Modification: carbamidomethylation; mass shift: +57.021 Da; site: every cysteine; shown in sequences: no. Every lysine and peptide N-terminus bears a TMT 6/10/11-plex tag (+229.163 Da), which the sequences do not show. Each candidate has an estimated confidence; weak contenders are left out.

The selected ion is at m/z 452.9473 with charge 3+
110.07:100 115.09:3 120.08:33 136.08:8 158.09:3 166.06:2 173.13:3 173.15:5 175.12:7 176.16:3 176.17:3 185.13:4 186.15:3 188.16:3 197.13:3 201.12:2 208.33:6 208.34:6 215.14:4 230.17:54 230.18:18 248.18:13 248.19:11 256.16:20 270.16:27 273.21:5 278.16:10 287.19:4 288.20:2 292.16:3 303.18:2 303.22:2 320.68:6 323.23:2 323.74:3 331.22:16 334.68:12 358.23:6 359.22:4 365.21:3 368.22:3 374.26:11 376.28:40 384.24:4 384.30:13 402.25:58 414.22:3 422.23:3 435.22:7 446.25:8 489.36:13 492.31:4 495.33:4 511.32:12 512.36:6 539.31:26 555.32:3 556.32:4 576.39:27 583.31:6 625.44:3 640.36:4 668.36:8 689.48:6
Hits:
1) TAHEISLK (99%)
Elemental formula: C55[13C]8H107N13[15N]2O17
Monoisotopic mass: 1355.8178 Da
Precursor error: +1.6 ppm
Cleavages seen: 7 of 7
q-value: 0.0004
Source protein: Nuclear receptor corepressor 1 (NCOR1, O75376)
Protein positions: 1237-1244
Order not shown by the fragments: none
Fragment annotation: 110.07 -> imm H; 173.13 -> IS-CO internal; 201.12 -> IS internal; 230.17 -> whole tag; 270.16 -> b3^2; 303.22 -> a1; 331.22 -> b1; 334.68 -> b4^2; 374.26 -> a2; 376.28 -> y1; 384.24 -> b2-H2O; 402.25 -> b2; 489.36 -> y2; 511.32 -> a3; 539.31 -> b3; 576.39 -> y3; 640.36 -> a4; 668.36 -> b4; 689.48 -> y4

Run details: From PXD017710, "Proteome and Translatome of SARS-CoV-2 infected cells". The specimen is from Homo sapiens. Sample conditions: run type: fraction series; material: cells; fraction: 5. Proteins were digested with trypsin. Note that the data were acquired on Q Exactive HF with HCD fragmentation.